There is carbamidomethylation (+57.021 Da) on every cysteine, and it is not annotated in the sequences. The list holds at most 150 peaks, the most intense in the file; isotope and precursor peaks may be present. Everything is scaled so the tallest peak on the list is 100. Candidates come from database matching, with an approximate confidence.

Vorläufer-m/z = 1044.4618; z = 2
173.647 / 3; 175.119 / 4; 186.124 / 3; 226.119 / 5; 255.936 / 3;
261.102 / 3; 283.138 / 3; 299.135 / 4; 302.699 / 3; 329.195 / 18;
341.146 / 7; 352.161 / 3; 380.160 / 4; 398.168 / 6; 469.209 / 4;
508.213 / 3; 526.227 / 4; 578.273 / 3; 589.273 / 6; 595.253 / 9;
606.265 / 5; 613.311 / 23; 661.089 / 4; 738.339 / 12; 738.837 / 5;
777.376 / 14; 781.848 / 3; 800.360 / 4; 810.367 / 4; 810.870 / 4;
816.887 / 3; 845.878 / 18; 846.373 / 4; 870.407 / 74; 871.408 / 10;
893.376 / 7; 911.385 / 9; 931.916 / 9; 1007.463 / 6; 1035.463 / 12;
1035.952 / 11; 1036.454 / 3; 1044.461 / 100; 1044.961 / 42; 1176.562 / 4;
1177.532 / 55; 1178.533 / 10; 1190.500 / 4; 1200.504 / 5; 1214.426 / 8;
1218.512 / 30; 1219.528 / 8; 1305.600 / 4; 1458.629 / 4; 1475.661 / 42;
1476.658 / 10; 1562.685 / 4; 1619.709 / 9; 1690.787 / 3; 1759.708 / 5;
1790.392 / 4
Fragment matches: y1 175.119 | y3 329.195 | y6 613.311 | y9 870.407 | y10 1007.463 | y12 1177.532 | y12++ 589.273 | y13 1305.600 | y15 1475.661 | y15++ 738.339 | y16 1562.685 | y16++ 781.848 | y17 1619.709 | y17++ 810.367 | y18++ 845.878 | y20++ 931.916 | b3 226.119 | b4 283.138 | b5 398.168 | b6 469.209 | b7 526.227 | b11 911.385 | b14 1218.512 | b20 1759.708 | y15-NH3 1458.629 | b5-H2O 380.160 | b7-H2O 508.213 | b8-H2O 595.253 | b11-H2O 893.376 | b14-H2O 1200.504 | parent-H2O++ 1035.463 | parent-NH3++ 1035.952 | parent++ 1044.461 | internal-P(+15.99)GQ 299.135 | internal-PAGD 341.146 | internal-P(+15.99)GQP(+15.99)GH 606.265 | y15++ iso1 738.837 | y17++ iso1 810.870 | y18++ iso1 846.373 | y9 iso1 871.408 | parent-NH3++ iso1 1036.454 | parent++ iso1 1044.961 | y12 iso1 1178.533 | y15 iso1 1476.658
Interpretation: GPAGDAGSP(+15.99)GQP(+15.99)GHP(+15.99)GSP(+15.99)GNPGR [70%]
Measured neutral mass: 2086.909 Da

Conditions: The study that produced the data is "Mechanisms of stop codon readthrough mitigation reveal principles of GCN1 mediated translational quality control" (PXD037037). The study's record names Caenorhabditis elegans and Homo sapiens. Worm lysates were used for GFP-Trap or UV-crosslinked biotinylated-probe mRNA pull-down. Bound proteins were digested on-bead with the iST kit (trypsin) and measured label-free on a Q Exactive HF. The digestion used trypsin. Fragmentation by HCD; spectra measured on Q Exactive HF.